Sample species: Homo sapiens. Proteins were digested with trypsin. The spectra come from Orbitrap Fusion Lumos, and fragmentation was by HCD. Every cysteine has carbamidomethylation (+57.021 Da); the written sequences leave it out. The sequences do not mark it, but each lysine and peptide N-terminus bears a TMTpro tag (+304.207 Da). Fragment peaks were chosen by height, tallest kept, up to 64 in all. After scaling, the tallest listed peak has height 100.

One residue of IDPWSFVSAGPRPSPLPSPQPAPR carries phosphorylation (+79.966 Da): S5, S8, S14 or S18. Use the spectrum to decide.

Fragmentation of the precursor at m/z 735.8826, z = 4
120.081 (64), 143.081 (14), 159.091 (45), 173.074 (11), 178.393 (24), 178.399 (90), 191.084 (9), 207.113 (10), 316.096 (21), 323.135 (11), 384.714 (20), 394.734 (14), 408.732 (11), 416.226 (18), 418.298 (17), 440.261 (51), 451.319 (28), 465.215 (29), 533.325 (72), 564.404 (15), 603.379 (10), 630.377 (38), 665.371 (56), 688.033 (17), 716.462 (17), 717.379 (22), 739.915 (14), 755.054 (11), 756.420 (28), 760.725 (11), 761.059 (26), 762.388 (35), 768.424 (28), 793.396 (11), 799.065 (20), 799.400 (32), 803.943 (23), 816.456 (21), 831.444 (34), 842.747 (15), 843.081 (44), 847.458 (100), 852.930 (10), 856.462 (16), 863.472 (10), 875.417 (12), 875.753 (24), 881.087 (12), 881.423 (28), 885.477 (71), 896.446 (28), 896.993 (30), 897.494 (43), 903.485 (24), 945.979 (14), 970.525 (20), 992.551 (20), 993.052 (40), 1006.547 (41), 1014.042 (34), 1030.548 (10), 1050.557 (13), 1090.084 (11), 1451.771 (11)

Localization to S18 is in line with y8^2 at 465.215 and b16^2 at 1006.547; localization to S14 is not. S18, not S8, is consistent with y8^2 at 465.215, y16^2 at 852.930 and b16^2 at 1006.547. A fit to y8^2 at 465.215, y17^2 at 896.446 and b16^2 at 1006.547 is obtained with S18 and not with S5. The site is S18, that is, IDPWSFVSAGPRPSPLPS(+79.97)PQPAPR.

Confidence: 99%
Ions assigned:
  120.081 imm. F
  159.091 imm. W
  416.226 y8-H3PO4^2
  418.298 b1
  440.261 y4
  465.215 y8^2
  533.325 b2
  630.377 b3
  665.371 y6
  739.915 y14-H3PO4^2
  768.424 y15-H3PO4^2
  803.943 y16-H3PO4^2
  816.456 b4
  831.444 y8-H3PO4
  847.458 y17-H3PO4^2
  852.930 y16^2
  885.477 b5-H2O
  896.446 y17^2
  896.993 y18-H3PO4^2
  897.494 y18-H3PO4^2 iso1
  903.485 b5
  945.979 y18^2
  970.525 y19-H3PO4^2
  1006.547 b16^2
  1014.042 y20-H3PO4^2
  1050.557 b6